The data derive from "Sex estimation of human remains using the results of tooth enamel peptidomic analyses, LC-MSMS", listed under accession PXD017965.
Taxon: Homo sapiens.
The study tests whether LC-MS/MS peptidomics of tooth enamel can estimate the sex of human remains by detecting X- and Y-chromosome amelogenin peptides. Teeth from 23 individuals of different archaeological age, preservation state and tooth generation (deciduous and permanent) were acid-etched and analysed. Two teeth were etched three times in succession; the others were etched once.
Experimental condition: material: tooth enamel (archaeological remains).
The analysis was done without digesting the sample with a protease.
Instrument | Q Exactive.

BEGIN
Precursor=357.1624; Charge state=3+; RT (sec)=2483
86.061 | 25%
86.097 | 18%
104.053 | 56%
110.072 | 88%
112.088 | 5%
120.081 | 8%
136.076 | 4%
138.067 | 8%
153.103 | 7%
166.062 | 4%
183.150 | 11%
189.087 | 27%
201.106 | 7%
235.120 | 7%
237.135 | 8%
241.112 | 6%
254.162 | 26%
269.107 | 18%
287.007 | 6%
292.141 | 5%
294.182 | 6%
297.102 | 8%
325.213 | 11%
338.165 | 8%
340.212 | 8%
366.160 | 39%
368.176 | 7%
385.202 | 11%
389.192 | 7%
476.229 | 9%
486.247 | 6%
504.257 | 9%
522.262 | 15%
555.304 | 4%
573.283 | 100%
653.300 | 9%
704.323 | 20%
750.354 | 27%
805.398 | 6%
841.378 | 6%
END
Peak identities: y5 at 573.283; Imm-H at 110.072; Imm-M at 104.053; b3 at 366.160; b6 at 750.354; PR internal at 254.162; y6 at 704.323; MH internal at 269.107; HMPR internal at 522.262; MPR internal at 385.202; y4 at 476.229; a3 at 338.165; a2 at 201.106; y7 at 841.378; MH-CO internal at 241.112; Imm-R-NH3 at 112.088
Sequences that fit:
1. PMHMPRM[+15.9949]PG	75%
2. PMHMPRMP[+15.9949]G	25%
Localization is not certain.
Protein match: Enamelin (ENAM, Q9NRM1) | Location: 41-49 | Species: Homo sapiens | Observed mass: 1068.465 Da